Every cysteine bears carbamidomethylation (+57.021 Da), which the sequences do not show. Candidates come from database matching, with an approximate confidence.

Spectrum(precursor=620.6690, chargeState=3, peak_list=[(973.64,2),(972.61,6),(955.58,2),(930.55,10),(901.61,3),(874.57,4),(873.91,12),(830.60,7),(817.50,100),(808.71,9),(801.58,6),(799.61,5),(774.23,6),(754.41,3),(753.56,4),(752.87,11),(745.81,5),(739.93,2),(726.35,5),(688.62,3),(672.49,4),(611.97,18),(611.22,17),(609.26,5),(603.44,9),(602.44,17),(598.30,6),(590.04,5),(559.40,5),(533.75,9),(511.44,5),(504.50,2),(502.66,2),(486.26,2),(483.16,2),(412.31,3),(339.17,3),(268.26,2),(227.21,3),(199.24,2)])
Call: IIEENR[+10.0083]QQIQDTLNK[+8.0142] (99%)
Modified residues: a heavy SILAC label on R6 and a heavy SILAC label on K15; Molecular formula: C65[13C]12H132N18[15N]6O28; Monoisotopic mass: 1858.9868 Da; Mass error: -0.9 ppm; Organism: Staphylococcus aureus; Order taken from the database: N5-Q8, L13-K15
Peak identities: 199.24 is a(2) | 227.21 is b(2) | 483.16 is y(4) | 511.44 is b(8)++ | 598.30 is y(5) | 688.62 is y(11)++ | 726.35 is y(6) | 739.93 is b(12)++ | 752.87 is y(12)++ | 808.71 is y(13)-H2O++ or y(13)-NH3++ | 817.50 is y(13)++ | 873.91 is y(14)++

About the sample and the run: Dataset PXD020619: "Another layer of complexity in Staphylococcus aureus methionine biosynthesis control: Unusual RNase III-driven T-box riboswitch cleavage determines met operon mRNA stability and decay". In terms of species, the sample is from Staphylococcus aureus subsp. aureus str. Newman. Digestion of the proteins employed trypsin. Fragment m/z values are accurate only to about 0.5.